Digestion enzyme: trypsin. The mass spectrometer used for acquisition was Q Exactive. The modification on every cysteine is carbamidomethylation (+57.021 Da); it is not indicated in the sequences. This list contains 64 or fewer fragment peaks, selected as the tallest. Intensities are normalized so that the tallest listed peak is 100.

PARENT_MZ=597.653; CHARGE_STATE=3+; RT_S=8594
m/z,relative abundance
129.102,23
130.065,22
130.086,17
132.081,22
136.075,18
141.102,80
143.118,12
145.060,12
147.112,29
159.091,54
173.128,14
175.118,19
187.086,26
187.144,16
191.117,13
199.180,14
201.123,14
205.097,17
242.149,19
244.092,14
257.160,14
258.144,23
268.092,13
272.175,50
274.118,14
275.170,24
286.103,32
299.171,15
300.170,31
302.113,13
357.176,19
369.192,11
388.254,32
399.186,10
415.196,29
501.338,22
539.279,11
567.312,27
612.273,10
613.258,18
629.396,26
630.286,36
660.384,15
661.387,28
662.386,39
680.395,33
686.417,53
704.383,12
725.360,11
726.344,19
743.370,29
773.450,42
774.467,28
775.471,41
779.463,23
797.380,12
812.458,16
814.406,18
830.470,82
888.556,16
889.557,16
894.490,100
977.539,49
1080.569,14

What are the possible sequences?
WSIENIAFGSGGALLQK [near certain, 99%]

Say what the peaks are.
ion	m/z
y1-H2O	129.102
y1-NH3	130.086
y1	147.112
imm W	159.091
internal GAL	242.149
y2-H2O	257.160
y2-NH3	258.144
b2	274.118
y2	275.170
internal NIA	299.171
internal IEN	357.176
b3-H2O	369.192
y3	388.254
y4	501.338
b5-H2O	612.273
b5-NH3	613.258
y6	629.396
b5	630.286
y7	686.417
b6-H2O	725.360
b6-NH3	726.344
b6	743.370
y8	773.450
b7-NH3	797.380
y9-H2O	812.458
b7	814.406
y9	830.470
y10	977.539

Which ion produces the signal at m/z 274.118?
The peak at m/z 274.118 is assigned to b2, which represents the first 2 residues (WS), charge 1+.

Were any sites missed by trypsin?
Missed sites: 0.

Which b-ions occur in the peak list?
b2, b5, b6 and b7.

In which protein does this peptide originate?
Nicotinamide phosphoribosyltransferase (NAMPT, A0A671Z1Z0), residues 375 to 391.